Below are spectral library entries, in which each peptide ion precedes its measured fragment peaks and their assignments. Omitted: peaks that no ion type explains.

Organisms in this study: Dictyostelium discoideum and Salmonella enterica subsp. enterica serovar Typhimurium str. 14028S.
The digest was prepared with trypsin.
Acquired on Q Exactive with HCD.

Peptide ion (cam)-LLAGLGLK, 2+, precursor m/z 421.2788
#1 129.101 = 8 <y1-H2O>
#2 130.086 = 4 <y1-NH3>
#3 143.117 = 100 <a1>
#4 147.112 = 8 <y1>
#5 171.112 = 1 <b1>
#6 228.133 = 2 <internal-GLG>
#7 242.149 = 2 <internal-LAG>
#8 256.200 = 43 <a2>
#9 260.196 = 4 <y2>
#10 284.195 = 4 <b2>
#11 299.170 = 9 <internal-AGLG>
#12 317.216 = 11 <y3>
#13 341.216 = 3 <internal-GLGL>
#14 384.258 = 12 <a4>
#15 412.253 = 6 <b4>
#16 430.301 = 4 <y4>
#17 487.321 = 13 <y5>
#18 558.358 = 56 <y6>
#19 671.441 = 28 <y7>
Match probability: 0.85

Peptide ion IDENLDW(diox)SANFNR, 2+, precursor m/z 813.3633
#1 102.055 = 6 <imm(E)>
#2 120.080 = 8 <imm(F)>
#3 159.076 = 2 <internal-SA>
#4 175.119 = 19 <y1>
#5 200.138 = 11 <internal-NL-CO>
#6 201.123 = 22 <a2>
#7 216.097 = 2 <internal-EN-CO>
#8 217.081 = 5 <internal-DE-CO>
#9 226.080 = 8 <internal-EN-H2O>
#10 228.134 = 9 <internal-NL>
#11 229.117 = 51 <b2>
#12 244.091 = 19 <internal-EN>
#13 245.075 = 16 <internal-DE>
#14 272.132 = 5 <y2-NH3>
#15 289.160 = 17 <y2>
#16 334.102 = 2 <internal-DW(diox)>
#17 340.148 = 5 <b3-H2O>
#18 341.108 = 2 <internal-DEN-H2O>
#19 343.159 = 2 <internal-NLD>
#20 358.159 = 12 <b3>
#21 359.117 = 24 <internal-DEN>
#22 419.199 = 2 <y3-NH3>
#23 436.229 = 22 <y3>
#24 444.207 = 6 <a4>
#25 447.187 = 2 <internal-LDW(diox)>
#26 454.190 = 6 <b4-H2O>
#27 455.176 = 11 <b4-NH3>
#28 472.201 = 23 <b4>
#29 533.243 = 6 <y4-NH3>
#30 550.270 = 25 <y4>
#31 557.288 = 7 <a5>
#32 568.256 = 4 <b5-NH3>
#33 585.283 = 7 <b5>
#34 621.308 = 27 <y5>
#35 691.305 = 2 <y6-NH3>
#36 708.339 = 37 <y6>
#37 908.389 = 2 <y7-H2O>
#38 909.381 = 22 <y7-NH3>
#39 926.406 = 48 <y7>
#40 1023.417 = 5 <y8-H2O>
#41 1024.413 = 8 <y8-NH3>
#42 1041.432 = 100 <y8>
#43 1137.483 = 2 <y9-NH3>
#44 1154.517 = 35 <y9>
#45 1268.561 = 21 <y10>
#46 1379.580 = 2 <y11-H2O>
#47 1380.563 = 5 <y11-NH3>
#48 1397.610 = 10 <y11>
#49 1512.634 = 10 <y12>
Match probability: 0.90